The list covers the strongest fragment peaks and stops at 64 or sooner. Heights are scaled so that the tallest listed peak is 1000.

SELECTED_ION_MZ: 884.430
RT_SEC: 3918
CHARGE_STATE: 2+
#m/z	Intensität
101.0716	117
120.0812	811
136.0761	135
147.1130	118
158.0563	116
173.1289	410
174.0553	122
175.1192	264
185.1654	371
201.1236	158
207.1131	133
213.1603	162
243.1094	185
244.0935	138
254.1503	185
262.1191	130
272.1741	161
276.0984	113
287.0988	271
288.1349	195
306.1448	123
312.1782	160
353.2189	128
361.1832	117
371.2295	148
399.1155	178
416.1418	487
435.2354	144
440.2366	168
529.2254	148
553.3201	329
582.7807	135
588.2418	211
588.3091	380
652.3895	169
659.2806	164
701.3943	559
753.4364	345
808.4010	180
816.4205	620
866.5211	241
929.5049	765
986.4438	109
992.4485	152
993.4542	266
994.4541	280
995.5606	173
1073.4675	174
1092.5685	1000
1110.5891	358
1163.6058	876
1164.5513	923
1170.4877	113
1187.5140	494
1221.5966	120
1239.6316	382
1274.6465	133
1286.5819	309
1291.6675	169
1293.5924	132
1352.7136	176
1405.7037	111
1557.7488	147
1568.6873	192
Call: [+43.0058]-NEELEDELTVLQHR, high
Elemental formula: C73H118N22O29; Monoisotopic mass: 1766.8435 Da; Protein match: Major antigen-like (LOC116302485, A0A6P8ILG1); Observed mass: 1766.845 Da; Residues whose order the peaks leave open: none
Peak assignments: 175.1192 y1, 312.1782 y2, 440.2366 y3, 553.3201 y4, 652.3895 y5, 753.4364 y6, 866.5211 y7, 995.5606 y8, 1110.5891 y9, 1239.6316 y10, 1352.7136 y11, 158.0563 b1, 287.0988 b2, 416.1418 b3, 529.2254 b4, 399.1155 b3-NH3, 101.0716 immonium Q

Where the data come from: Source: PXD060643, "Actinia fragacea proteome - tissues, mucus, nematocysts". The biological source of the sample is Actinia fragacea. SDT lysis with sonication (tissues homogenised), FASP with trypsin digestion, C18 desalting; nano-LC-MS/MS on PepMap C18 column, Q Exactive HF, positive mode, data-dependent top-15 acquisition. Cleaved with trypsin. Acquisition details: instrument Q Exactive HF, fragmentation HCD.